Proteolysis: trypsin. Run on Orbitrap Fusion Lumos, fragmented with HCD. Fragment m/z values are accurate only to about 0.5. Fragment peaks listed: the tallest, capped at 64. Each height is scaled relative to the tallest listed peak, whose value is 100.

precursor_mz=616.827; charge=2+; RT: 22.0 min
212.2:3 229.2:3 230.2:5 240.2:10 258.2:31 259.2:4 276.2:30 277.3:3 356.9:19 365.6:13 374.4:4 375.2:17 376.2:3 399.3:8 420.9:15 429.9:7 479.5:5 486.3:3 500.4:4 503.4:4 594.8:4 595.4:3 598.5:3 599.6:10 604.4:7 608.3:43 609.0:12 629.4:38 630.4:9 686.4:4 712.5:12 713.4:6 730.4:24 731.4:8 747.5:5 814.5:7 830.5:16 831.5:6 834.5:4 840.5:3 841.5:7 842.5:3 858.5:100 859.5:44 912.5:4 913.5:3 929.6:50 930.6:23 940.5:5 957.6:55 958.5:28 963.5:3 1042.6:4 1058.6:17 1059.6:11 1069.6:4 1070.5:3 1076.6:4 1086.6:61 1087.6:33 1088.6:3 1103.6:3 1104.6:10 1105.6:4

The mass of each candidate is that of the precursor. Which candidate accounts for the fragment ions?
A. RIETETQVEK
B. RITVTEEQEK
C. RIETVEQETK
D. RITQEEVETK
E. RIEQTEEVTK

A, RIETETQVEK. For the b and y ions, the match counts are 17 for A, 6 for B, 7 for C, 3 for D and 5 for E.

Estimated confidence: firm
Explained peaks: 258.2 [y2-H2O+], 276.2 [y2+], 356.9 [b6-H2O++], 375.2 [y3+], 376.2 [y3+ isotope], 399.3 [b3+], 420.9 [b7-H2O++], 486.3 [y4-NH3+], 500.4 [b4+], 503.4 [y4+], 604.4 [y5+], 608.3 [precursor-H2O++], 629.4 [b5+], 630.4 [b5+ isotope], 712.5 [b6-H2O+], 730.4 [b6+], 731.4 [b6+ isotope], 830.5 [a7+], 834.5 [y7+], 840.5 [b7-H2O+], 841.5 [b7-NH3+], 842.5 [b7-NH3+ isotope], 858.5 [b7+], 859.5 [b7+ isotope], 940.5 [b8-NH3+], 957.6 [b8+], 958.5 [b8+ isotope], 963.5 [y8+], 1058.6 [y9-H2O+ or a9+], 1069.6 [b9-NH3+], 1070.5 [b9-NH3+ isotope], 1076.6 [y9+], 1086.6 [b9+], 1087.6 [b9+ isotope]